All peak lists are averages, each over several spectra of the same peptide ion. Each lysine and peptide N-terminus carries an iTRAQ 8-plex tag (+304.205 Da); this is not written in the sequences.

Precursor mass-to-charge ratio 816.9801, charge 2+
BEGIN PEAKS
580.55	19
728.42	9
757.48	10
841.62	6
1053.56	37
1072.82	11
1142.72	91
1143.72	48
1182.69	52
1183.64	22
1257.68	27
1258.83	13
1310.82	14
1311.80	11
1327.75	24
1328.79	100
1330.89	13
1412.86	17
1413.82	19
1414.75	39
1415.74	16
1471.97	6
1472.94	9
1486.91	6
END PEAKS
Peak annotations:
y2 +EK 580.55
y8 1142.72
y9 +D 1257.68
b8 1053.56
b9 +E 1182.69
a5 728.42
y8 M+1 1143.72
b9 M+1 1183.64
y9 M+1 1258.83
Best match: ADAGHVVVEK 0.90
Modified residues: only the fixed ones; Elemental formula: C58[13C]14H121N19[15N]2O21; Share of listed intensity explained: 51%; Protein match: Chloroplast stem-loop binding protein of 41 kDa a, chloroplastic (CSP41A, Q9LYA9); Location: 212-221; Protein's organism: Arabidopsis thaliana; Order taken from the database: A3-V8

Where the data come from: Sample species: Arabidopsis thaliana. The method of fragmentation was CID. The fragment scans are low resolution (about ±0.5 m/z).